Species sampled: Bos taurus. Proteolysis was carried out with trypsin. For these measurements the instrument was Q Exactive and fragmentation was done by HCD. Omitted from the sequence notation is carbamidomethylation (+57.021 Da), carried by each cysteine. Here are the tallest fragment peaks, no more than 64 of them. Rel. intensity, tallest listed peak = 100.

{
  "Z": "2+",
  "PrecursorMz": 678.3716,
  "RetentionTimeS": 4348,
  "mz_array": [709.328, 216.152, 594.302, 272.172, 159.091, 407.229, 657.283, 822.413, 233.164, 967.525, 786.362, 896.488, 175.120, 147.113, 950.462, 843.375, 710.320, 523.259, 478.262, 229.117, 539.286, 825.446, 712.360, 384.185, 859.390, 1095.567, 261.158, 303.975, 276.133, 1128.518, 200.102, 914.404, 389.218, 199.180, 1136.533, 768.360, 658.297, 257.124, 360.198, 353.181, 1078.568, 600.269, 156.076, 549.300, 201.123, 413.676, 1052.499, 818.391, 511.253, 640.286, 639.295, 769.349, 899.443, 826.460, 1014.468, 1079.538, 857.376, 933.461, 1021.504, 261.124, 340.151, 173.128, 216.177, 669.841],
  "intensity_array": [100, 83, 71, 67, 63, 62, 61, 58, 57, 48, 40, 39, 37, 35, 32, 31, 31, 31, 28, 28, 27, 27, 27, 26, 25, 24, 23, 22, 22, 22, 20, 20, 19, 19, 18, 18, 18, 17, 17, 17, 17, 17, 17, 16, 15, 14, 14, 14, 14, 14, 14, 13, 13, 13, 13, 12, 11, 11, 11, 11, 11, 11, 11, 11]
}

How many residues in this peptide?
It contains 12 residues.

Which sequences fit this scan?
1. IFQAALYAAPYK, probability 99%

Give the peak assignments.
407.229: y3; 233.164: a2; 967.525: y9; 896.488: y8; 147.113: y1; 478.262: y4; 825.446: y7; 712.360: y6; 1095.567: y10; 261.158: b2; 389.218: b3; 1078.568: y10-NH3; 549.300: y5

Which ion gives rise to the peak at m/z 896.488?
For m/z 896.488, the assignment is y8: the last 8 residues (ALYAAPYK), charge 1+.